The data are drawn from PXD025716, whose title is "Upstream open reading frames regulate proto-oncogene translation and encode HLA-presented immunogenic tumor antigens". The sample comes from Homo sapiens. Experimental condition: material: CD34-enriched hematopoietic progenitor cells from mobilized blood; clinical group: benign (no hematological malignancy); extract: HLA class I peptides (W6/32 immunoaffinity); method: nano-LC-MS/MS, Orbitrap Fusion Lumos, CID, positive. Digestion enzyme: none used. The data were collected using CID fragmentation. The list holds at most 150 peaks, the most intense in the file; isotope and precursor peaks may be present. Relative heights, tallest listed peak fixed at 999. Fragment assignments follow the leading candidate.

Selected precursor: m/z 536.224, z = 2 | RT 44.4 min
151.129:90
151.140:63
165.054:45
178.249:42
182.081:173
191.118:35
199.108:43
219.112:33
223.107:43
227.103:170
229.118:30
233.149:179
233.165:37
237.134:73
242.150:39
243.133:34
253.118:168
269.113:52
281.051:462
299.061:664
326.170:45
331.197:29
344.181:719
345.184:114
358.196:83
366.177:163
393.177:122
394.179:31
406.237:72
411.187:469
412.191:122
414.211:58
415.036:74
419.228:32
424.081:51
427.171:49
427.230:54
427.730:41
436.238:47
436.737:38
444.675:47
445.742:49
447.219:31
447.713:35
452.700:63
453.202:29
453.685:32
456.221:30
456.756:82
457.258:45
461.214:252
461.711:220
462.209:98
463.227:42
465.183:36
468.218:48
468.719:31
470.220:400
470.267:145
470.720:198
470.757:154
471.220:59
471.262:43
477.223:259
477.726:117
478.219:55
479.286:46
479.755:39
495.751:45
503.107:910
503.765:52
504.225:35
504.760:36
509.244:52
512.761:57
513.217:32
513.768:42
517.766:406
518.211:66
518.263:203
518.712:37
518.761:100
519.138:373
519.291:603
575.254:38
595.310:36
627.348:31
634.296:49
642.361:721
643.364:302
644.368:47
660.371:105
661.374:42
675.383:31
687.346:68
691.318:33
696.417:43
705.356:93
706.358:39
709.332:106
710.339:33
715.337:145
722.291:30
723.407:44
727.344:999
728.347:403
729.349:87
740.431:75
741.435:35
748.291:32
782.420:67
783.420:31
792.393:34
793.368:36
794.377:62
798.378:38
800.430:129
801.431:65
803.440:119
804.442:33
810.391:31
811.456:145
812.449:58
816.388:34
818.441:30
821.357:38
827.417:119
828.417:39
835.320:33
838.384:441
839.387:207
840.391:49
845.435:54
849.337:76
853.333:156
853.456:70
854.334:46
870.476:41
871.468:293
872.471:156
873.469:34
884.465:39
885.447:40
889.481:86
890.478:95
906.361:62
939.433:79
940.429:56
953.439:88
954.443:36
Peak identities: 223.107 y2 +GF | 575.254 y6 | 722.291 y7 +M[+15.9949] | 853.333 y8 +M | 427.171 y8^2+ | 219.112 b2 +FA | 748.291 b7 | 849.337 b8 +T | 906.361 b9 +G | 453.685 b9^2+ | 835.320 y8-H2O | 444.675 b9-H2O^2+ | 191.118 a2 | 504.225 parent-CH4SO^2+ | 854.334 y8 isotope
Peptide candidates: {"FAMM[+15.9949]HGGTGF": "toss-up, 55%", "FAM[+15.9949]MHGGTGF": "long shot, 35%"}
Protein: Poly(rC)-binding protein 1 (PCBP1, Q15365) | Precursor neutral mass: 1070.433 Da